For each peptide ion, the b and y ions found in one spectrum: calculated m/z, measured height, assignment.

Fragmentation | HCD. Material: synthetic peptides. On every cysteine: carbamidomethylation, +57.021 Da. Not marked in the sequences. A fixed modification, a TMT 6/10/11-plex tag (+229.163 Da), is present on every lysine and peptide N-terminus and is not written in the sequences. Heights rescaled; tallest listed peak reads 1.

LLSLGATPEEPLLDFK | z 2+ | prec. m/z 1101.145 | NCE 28
343.254 0.240 <b_1>
376.276 0.170 <y_1>
456.338 0.350 <b_2>
523.344 1.000 <y_2>
543.370 0.260 <b_3>
656.454 0.440 <b_4>
658.869 0.030 <y_9^2>
709.392 0.020 <y_10^2>
713.476 0.210 <b_5>
751.455 0.070 <y_4>
784.513 0.430 <b_6>
829.964 0.010 <y_13^2>
885.561 0.850 <b_7>
961.592 0.250 <y_6>
1090.635 0.070 <y_7>
1111.656 0.060 <b_9>
1219.677 0.010 <y_8>
1240.699 0.120 <b_10>
1316.730 0.380 <y_9>
1417.778 0.080 <y_10>
1450.835 0.010 <b_12>
1488.815 0.030 <y_11>
1545.836 0.070 <y_12>
1563.920 0.010 <b_13>
1678.946 0.050 <b_14>
1745.952 0.010 <y_14>

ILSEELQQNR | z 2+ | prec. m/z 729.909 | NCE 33
175.119 0.400 <y_1>
289.162 0.090 <y_2>
343.254 1.000 <b_1>
417.220 0.080 <y_3>
456.338 0.420 <b_2>
543.370 0.140 <b_3>
545.279 0.090 <y_4>
658.363 0.290 <y_5>
672.413 0.210 <b_4>
787.406 0.170 <y_6>
801.456 0.450 <b_5>
914.540 0.200 <b_6>
916.448 0.070 <y_7>
1003.480 0.250 <y_8>
1042.598 0.130 <b_7>
1116.564 0.430 <y_9>
1170.657 0.030 <b_8>

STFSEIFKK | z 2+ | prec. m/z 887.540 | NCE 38
317.202 0.680 <b_1>
376.276 0.880 <y_1>
418.250 0.590 <b_2>
497.347 0.180 <y_4^2>
561.868 0.070 <y_5^2>
565.318 0.390 <b_3>
605.384 0.080 <y_6^2>
652.350 0.270 <b_4>
678.918 0.090 <y_7^2>
699.905 0.260 <b_8^2>
729.442 0.140 <y_8^2>
733.534 0.550 <y_2>
781.393 1.000 <b_5>
880.602 0.700 <y_3>
894.477 0.550 <b_6>
993.686 0.400 <y_4>
1041.545 0.260 <b_7>
1122.729 0.150 <y_5>
1209.761 0.290 <y_6>
1356.829 0.180 <y_7>
1398.803 0.150 <b_8>
1457.877 0.150 <y_8>

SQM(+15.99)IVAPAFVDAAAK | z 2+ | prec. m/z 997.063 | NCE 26
317.202 0.150 <b_1>
376.276 0.490 <y_1>
445.261 0.180 <b_2>
447.313 0.340 <y_2>
518.350 0.170 <y_3>
589.387 1.000 <y_4>
592.296 0.170 <b_3>
704.414 0.160 <y_5>
705.380 0.380 <b_4>
803.482 0.090 <y_6>
804.449 0.660 <b_5>
875.486 0.910 <b_6>
950.551 0.110 <y_7>
1021.588 0.050 <y_8>
1043.576 0.050 <b_8>
1118.641 0.760 <y_9>
1189.678 0.340 <y_10>
1288.746 0.190 <y_11>
1401.830 0.050 <y_12>
1404.740 0.120 <b_11>

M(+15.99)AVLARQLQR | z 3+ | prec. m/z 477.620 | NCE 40
175.119 1.000 <y_1>
303.178 0.160 <y_2>
350.714 0.040 <y_5^2>
377.206 0.120 <b_1>
386.233 0.060 <y_6^2>
416.262 0.240 <y_3>
442.775 0.070 <y_7^2>
444.270 0.030 <b_6^2>
448.243 0.230 <b_2>
492.309 0.140 <y_8^2>
508.300 0.030 <b_7^2>
527.828 0.840 <y_9^2>
544.320 0.450 <y_4>
547.311 0.140 <b_3>
660.395 0.040 <b_4>
731.432 0.020 <b_5>
771.458 0.030 <y_6>
884.542 0.020 <y_7>
1054.648 0.050 <y_9>

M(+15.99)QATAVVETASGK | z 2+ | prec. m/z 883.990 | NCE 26
692.414 0.500 <y_5>
821.457 0.500 <y_6>
847.455 0.500 <b_6>
920.525 1.000 <y_7>
1019.593 0.500 <y_8>

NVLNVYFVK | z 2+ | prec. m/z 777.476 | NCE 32
344.213 0.540 <b_1>
376.276 0.660 <y_1>
443.282 0.610 <b_2>
475.344 0.300 <y_2>
556.366 0.450 <b_3>
622.413 0.380 <y_3>
670.409 0.600 <b_4>
769.477 1.000 <b_5>
785.476 0.680 <y_4>
884.544 0.210 <y_5>
932.540 0.380 <b_6>
998.587 0.430 <y_6>
1079.609 0.280 <b_7>
1111.671 0.420 <y_7>
1178.677 0.230 <b_8>
1210.740 0.150 <y_8>